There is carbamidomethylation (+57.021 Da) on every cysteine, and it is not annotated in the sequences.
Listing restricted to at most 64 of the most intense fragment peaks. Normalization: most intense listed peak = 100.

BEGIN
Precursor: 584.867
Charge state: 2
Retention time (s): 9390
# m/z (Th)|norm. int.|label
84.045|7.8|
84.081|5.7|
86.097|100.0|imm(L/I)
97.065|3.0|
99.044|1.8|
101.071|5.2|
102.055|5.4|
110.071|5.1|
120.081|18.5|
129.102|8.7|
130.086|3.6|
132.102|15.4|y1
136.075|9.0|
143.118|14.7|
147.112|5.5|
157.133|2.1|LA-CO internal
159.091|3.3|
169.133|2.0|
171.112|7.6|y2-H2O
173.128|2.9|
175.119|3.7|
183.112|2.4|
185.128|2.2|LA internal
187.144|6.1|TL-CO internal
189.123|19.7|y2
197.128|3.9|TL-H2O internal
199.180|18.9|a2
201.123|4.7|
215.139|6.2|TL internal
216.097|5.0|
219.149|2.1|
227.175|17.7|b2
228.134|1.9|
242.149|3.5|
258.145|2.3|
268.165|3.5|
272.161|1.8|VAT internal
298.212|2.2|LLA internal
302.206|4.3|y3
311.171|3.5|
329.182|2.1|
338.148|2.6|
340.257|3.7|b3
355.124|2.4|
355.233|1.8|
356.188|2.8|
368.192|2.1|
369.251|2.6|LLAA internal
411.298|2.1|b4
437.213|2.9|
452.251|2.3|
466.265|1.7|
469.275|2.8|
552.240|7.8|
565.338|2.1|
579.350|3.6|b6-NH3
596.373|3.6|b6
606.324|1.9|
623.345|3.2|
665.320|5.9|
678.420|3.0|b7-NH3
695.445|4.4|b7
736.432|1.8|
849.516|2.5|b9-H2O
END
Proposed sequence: LLLAANVATLGL (confidence 99%)
Theoretical neutral mass: 1167.7227 Da
Intensity explained: 56%
Bond coverage: 8 of 11
Protein's organism: Mus musculus
Precursor neutral mass: 1167.719 Da
Order taken from the database: A5-N6, A8-T9

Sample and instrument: This sample is of Mus musculus origin. Recorded for this sample: material: whole brain; genotype: microglia-specific Grb2 knockout (Cx3cr1-Cre Grb2 fl/fl); health: hydrocephalus. Digestion was done with trypsin. Fragment spectra were generated by HCD and measured on Q Exactive Plus.